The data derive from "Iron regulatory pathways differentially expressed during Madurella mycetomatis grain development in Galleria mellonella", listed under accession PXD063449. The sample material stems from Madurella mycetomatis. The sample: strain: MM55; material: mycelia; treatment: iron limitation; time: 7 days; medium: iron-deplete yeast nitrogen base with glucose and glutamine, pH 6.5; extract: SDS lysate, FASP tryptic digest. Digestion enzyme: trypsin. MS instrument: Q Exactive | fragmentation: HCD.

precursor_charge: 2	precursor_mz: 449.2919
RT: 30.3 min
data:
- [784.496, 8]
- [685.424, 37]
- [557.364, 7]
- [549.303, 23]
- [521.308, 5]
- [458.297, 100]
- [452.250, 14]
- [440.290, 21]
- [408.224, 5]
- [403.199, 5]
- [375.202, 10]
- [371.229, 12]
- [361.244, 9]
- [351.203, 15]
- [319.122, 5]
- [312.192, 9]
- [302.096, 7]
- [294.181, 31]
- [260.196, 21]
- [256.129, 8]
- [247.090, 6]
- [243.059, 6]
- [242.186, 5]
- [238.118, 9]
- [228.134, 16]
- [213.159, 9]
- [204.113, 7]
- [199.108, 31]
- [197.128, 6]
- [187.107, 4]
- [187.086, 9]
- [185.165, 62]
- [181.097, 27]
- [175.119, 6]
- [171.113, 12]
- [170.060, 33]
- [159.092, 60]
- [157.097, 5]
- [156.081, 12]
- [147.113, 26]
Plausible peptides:
1. IVGAVPTIK 99%
Elemental formula: C42H76N10O11
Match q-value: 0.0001
Protein: Phosphoglycerate kinase (MMYC01_206016, A0A175W3X8)
Protein positions: 41-49
Species: Madurella mycetomatis
Precursor neutral mass: 896.569 Da
Assignments:
- 147.113: y1
- 260.196: y2
- 361.244: y3
- 458.297: y4
- 557.364: y5
- 685.424: y7
- 784.496: y8
- 213.159: b2
- 440.290: b5
- 185.165: a2
- 242.186: a3
- 157.097: internal VG
- 171.113: internal AV
- 181.097: internal PT-H2O
- 197.128: internal VP
- 199.108: internal PT
- 228.134: internal VGA
- 294.181: internal PTI-H2O
- 312.192: internal PTI